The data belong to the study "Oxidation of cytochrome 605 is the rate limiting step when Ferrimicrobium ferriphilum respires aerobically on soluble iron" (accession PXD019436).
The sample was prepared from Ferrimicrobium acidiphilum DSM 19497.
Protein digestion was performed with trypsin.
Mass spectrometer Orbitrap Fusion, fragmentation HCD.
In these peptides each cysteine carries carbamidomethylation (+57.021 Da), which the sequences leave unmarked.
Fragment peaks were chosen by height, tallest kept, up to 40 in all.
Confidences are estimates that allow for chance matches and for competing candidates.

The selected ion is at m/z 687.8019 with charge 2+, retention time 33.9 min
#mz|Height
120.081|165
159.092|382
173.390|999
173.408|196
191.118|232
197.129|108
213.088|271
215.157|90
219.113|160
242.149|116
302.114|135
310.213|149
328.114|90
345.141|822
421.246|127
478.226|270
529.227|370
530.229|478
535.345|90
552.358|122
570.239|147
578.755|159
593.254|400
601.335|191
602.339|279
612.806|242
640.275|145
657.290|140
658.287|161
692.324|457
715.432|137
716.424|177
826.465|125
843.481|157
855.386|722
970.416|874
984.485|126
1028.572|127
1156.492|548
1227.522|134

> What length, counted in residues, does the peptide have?
It has 11 residues.

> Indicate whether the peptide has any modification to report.
Yes, it has deamidation on N7.

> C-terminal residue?
Arginine, written R.

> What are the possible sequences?
FAWDYVN[Deamidated]STDR (high, 99%)

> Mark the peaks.
120.081 imm. F; 159.092 imm. W; 191.118 a2; 219.113 b2; 302.114 int WD; 478.226 y4; 570.239 y9-NH3++; 578.755 y9++; 593.254 y5; 692.324 y6; 855.386 y7; 970.416 y8; 1156.492 y9; 1227.522 y10

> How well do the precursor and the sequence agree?
From the calculated m/z, 687.8017, an error of +0.3 ppm follows.